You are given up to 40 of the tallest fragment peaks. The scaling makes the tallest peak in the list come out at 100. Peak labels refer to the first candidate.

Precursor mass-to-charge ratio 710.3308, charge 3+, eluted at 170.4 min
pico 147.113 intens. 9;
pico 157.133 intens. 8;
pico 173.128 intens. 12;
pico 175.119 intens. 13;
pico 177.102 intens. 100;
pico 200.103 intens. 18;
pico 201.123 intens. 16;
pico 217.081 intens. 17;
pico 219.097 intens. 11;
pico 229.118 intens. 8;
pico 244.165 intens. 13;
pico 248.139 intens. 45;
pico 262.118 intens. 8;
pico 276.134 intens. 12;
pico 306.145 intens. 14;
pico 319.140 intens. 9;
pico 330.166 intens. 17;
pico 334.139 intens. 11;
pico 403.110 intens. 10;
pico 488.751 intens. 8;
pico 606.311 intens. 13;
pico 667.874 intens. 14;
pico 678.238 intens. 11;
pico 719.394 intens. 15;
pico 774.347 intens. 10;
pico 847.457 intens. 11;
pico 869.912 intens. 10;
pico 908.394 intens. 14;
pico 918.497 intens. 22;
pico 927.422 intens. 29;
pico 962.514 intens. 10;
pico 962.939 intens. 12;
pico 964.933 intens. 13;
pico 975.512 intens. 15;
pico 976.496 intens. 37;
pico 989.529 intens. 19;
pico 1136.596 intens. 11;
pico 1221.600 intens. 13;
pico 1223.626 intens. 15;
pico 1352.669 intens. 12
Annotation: 177.102 = a1, 248.139 = a2, 927.422 = y17(2+), 918.497 = y8, 989.529 = y9, 200.103 = int. AQ, 217.081 = int. ES, 201.123 = int. VE-CO, 1223.626 = y11, 719.394 = y6, 306.145 = int. SFA, 606.311 = y5, 962.939 = y18(2+), 276.134 = b2, 1352.669 = y12, 1136.596 = y10, 847.457 = y7, 678.238 = b6, 403.110 = int. DGDD, 869.912 = y16(2+), 147.113 = y1, 229.118 = int. VE
Top hit: (cam)-FADGDDVESFAAQIDDKTK (confidence 0.85)
Mods: carbamidomethylation on the N-terminus; Error: +5.1 ppm; Cleavages seen: 13 of 18; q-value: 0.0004; Measured neutral mass: 2127.971 Da

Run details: The sample: organism: Synechococcus; treatment: cyanophage infection. Digestion enzyme: trypsin. Which instrument and fragmentation? Q Exactive and HCD.